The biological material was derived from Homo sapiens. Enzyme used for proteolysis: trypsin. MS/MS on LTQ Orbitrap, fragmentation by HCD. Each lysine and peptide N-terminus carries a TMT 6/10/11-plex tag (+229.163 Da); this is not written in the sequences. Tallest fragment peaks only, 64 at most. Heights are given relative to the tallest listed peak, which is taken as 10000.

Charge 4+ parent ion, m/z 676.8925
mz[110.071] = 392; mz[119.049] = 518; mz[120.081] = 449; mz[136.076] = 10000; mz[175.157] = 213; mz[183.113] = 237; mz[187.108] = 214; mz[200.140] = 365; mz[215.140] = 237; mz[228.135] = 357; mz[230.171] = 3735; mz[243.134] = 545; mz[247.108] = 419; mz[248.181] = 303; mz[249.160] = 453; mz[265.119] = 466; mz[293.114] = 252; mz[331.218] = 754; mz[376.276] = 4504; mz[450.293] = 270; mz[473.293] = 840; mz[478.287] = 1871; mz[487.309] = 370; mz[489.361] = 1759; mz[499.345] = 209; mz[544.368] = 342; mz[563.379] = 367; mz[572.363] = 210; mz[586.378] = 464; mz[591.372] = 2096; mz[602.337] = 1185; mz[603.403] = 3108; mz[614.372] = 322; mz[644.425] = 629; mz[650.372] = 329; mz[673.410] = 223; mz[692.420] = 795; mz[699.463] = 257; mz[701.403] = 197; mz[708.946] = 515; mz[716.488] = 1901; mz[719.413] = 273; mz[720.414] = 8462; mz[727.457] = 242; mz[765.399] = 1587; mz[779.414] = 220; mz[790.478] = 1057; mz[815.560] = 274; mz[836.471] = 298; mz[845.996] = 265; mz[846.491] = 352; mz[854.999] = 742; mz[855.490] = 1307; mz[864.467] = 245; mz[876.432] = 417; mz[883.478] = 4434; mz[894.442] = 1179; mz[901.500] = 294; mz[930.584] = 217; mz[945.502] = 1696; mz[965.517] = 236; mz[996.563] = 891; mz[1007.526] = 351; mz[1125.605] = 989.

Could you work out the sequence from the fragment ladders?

Neutral precursor mass: 2703.541 Da, from m/z 676.8925 at charge 4+.

y series, read from the C-terminus, starting from water plus a proton (19.018):
y1 376.276: +357.258 = K(+229.16)
y2 489.361: +113.085 = L/I
y3 603.403: +114.042 = N
y4 716.488: +113.085 = L/I
y5 815.560: +99.072 = V
y6 930.584: +115.024 = D
From the last y ion to the whole peptide (MH+): 1773.96 = an unassigned stretch

We read the b series from the N-terminus, starting from a proton (1.007):
b1 331.218: +330.211 = T with the terminal +229.16
b2 478.287: +147.069 = F
b3 591.372: +113.085 = L/I
b4 720.414: +129.042 = E
b5 883.478: +163.064 = Y
b6 996.563: +113.085 = L/I
b7 1125.605: +129.042 = E

The complement of y 930.584 lies 649.37 from b 1125.605: an unassigned stretch

Sequence with mass gaps: TFLEYLE[649.37]DVLNLK. L is written for L/I.

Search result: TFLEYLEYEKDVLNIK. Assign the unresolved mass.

649.37 Da is YEK(+229.16), whose residues add up to 649.364.
The peptide's calculated mass is 2703.534 Da.

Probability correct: 0.99
Peak assignments:
- 120.081: immonium F
- 136.076: immonium Y
- 200.140: internal LN-CO
- 215.140: internal LE-CO
- 228.135: internal LN
- 230.171: intact tag
- 243.134: internal LE
- 265.119: internal EY-CO
- 293.114: internal EY
- 331.218: b1
- 376.276: y1
- 450.293: a2
- 473.293: internal KD
- 478.287: b2
- 487.309: internal EK
- 489.361: y2
- 563.379: a3
- 572.363: internal KDV
- 586.378: y3-NH3
- 591.372: b3
- 602.337: internal EKD
- 603.403: y3
- 644.425: y7(2+)
- 650.372: internal YEK
- 692.420: a4
- 699.463: y4-NH3
- 701.403: internal EKDV
- 708.946: y8(2+)
- 716.488: y4
- 720.414: b4
- 765.399: internal YEKD
- 779.414: internal EYEK
- 790.478: y9(2+)
- 815.560: y5
- 845.996: y10-H2O(2+)
- 846.491: y10-NH3(2+)
- 854.999: y10(2+)
- 883.478: b5
- 930.584: y6
- 945.502: b11(2+)
- 996.563: b6
- 1125.605: b7